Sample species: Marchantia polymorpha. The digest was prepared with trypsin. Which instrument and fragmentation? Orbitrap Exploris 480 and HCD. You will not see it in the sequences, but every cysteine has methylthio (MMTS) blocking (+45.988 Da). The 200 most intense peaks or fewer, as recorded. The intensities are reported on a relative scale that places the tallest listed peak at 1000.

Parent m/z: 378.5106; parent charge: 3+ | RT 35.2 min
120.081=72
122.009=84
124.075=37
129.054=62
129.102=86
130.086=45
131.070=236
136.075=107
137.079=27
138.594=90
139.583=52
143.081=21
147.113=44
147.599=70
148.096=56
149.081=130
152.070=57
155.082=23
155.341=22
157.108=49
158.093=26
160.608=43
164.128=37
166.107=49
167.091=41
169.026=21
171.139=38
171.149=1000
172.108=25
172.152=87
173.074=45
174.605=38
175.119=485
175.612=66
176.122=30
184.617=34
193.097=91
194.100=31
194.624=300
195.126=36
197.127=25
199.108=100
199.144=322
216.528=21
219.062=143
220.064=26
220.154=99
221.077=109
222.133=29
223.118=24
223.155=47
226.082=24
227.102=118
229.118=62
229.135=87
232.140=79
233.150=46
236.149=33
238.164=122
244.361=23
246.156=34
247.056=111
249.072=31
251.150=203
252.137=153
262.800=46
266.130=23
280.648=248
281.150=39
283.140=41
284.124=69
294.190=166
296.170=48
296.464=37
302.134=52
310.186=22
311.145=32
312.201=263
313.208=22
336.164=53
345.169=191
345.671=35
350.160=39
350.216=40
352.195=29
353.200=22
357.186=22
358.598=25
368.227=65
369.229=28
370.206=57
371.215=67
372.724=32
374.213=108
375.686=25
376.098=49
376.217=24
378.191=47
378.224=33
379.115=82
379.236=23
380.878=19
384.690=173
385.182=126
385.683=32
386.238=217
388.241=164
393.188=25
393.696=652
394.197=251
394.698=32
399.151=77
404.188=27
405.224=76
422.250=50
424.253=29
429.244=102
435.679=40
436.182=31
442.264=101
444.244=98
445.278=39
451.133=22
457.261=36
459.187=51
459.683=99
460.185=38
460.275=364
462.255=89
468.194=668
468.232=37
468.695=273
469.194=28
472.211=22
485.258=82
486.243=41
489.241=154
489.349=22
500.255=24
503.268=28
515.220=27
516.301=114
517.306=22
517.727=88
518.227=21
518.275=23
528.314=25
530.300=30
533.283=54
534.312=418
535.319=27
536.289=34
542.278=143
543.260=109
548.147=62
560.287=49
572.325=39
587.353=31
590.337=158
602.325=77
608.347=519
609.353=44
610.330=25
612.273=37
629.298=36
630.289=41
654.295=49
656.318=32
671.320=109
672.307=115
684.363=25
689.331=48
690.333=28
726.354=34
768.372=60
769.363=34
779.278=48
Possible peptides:
1) VVCPEGDGRR	near certain, 99%
Elemental formula: C44H76N16O15S2
Matched intensity: 49%
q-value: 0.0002
Protein match: Protease 1 (P15636)
Neutral mass: 1132.510 Da
Termini: one end was not made by the enzyme
Fragment matches: y1-H2O = 157.108 | y1-NH3 = 158.093 | a2 = 171.149 | a2 isotope = 172.152 | y1 = 175.119 | y1 isotope = 176.122 | y3++ = 194.624 | y3++ isotope = 195.126 | int. PE-CO = 199.108 | b2 = 199.144 | int. CP-CO = 219.062 | int. CP-CO isotope = 220.064 | int. VC-CO = 221.077 | int. PE = 227.102 | int. CP = 247.056 | int. VC = 249.072 | y4++ = 252.137 | y7+++ = 262.800 | y5++ = 280.648 | y5++ isotope = 281.150 | int. PEG = 284.124 | y2-H2O = 313.208 | y6-H2O++ = 336.164 | y6++ = 345.169 | y6++ isotope = 345.671 | y3-NH3 = 371.215 | int. CPE = 376.098 | y7-H2O++ = 384.690 | y7-NH3++ = 385.182 | y7-NH3++ isotope = 385.683 | y3 = 388.241 | y7++ = 393.696 | y7++ isotope = 394.197 | y7++ 2nd isotope = 394.698 | int. PEGD = 399.151 | y8-H2O++ = 459.187 | y8-NH3++ = 459.683 | y8-NH3++ isotope = 460.185 | y8++ = 468.194 | y8++ isotope = 468.695 | y8++ 2nd isotope = 469.194 | y4-H2O = 485.258 | y4-NH3 = 486.243 | y4 = 503.268 | y9++ = 517.727 | y9++ isotope = 518.227 | y5-H2O = 542.278 | y5-NH3 = 543.260 | y5 = 560.287 | int. PEGDGR = 612.273 | y6-H2O = 671.320 | y6-NH3 = 672.307 | y6 = 689.331 | y6 isotope = 690.333 | y7-H2O = 768.372 | y7-NH3 = 769.363